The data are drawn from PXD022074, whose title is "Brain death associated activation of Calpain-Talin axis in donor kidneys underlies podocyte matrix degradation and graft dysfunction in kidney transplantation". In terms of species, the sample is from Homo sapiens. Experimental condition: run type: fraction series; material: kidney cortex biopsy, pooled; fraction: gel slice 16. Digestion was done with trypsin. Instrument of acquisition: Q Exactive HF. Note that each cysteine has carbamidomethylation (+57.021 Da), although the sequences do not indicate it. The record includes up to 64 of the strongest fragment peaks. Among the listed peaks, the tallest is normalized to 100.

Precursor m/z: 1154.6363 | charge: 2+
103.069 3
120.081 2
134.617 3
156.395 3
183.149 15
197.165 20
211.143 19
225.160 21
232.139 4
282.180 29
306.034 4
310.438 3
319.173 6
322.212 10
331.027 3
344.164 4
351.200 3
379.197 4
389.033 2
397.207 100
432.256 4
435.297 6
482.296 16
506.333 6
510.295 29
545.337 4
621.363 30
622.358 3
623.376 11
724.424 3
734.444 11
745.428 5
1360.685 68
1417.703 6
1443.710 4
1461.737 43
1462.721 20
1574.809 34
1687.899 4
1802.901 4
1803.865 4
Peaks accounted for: 232.139 -> y2+, 319.173 -> y3+, 432.256 -> y4+, 545.337 -> y5+, 745.428 -> y7+, 1360.685 -> y12+, 1461.737 -> y13+, 1574.809 -> y14+, 1687.899 -> y15+, 225.160 -> b2+, 322.212 -> b3+, 435.297 -> b4+, 506.333 -> b5+, 621.363 -> b6+, 734.444 -> b7+, 1443.710 -> y13-H2O+, 197.165 -> a2+, 183.149 -> internal PL-CO, 211.143 -> internal PL, 282.180 -> internal PLA, 397.207 -> internal PLAD, 510.295 -> internal PLADI, 623.376 -> internal PLADII, 120.081 -> Imm-F
Proposed peptide: [+26.0157]-VVPLADIITPNQFEAELLSGR
Assignment confidence: 90%
Mass error: +4.6 ppm | Share of listed intensity explained: 85% | Bond coverage: 13 of 20 | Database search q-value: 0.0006 | From protein: Pyridoxal kinase (PDXK, O00764) | Residues: 140-160 | Organism: Homo sapiens | Precursor neutral mass: 2307.258 Da | Order not fixed by the main ion series: V1-V2, P10-E14, A15-E16, G20-R21